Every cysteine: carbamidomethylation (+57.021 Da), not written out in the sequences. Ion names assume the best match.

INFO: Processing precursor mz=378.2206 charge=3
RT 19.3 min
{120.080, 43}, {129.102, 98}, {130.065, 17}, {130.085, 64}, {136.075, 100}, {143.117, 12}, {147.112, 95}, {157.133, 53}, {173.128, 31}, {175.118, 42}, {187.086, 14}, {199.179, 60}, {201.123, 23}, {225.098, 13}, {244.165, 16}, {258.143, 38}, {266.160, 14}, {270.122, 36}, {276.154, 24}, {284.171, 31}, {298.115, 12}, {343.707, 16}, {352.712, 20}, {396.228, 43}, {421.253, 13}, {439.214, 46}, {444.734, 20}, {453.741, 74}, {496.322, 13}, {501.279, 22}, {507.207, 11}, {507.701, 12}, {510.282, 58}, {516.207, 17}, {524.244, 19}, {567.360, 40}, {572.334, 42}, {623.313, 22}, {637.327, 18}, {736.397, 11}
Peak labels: 129.102 y1-H2O, 130.085 y1-NH3, 147.112 y1, 199.179 a2, 225.098 int. SH, 266.160 y2-H2O, 284.171 y2, 352.712 y6 2+, 396.228 y7 2+, 421.253 int. HALV, 444.734 y8-H2O 2+, 453.741 y8 2+, 496.322 y4, 501.279 y9-H2O 2+, 510.282 y9 2+, 567.360 y5, 637.327 b6
ID: LLDSHALVHK
Confidence in the match: near certain
Other candidates: none found
Modified residues: none; Mass error: -0.1 ppm; Explained intensity: 51%; Protein: GB1/RHD3-type G domain-containing protein (atln-1, Q9BMU4); Position in protein: 315-324; Taxon: Caenorhabditis elegans; Stretches of unproven order: L7-V8

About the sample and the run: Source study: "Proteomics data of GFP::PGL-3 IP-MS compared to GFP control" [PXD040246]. Organism: Caenorhabditis elegans. Immunoprecipitation-mass spectrometry was used to identify protein components of PGL granules in heat-stressed Caenorhabditis elegans embryos. GFP::PGL-3 was pulled down with GFP-Trap beads from extracts of embryos grown at 26 °C and compared with a GFP-only control pull-down. The sample: material: embryos; treatment: heat stress (26 °C); extract: GFP-Trap immunoprecipitation. Digested with trypsin. Peptides were fragmented with HCD and the spectra were recorded on Orbitrap Exploris 480.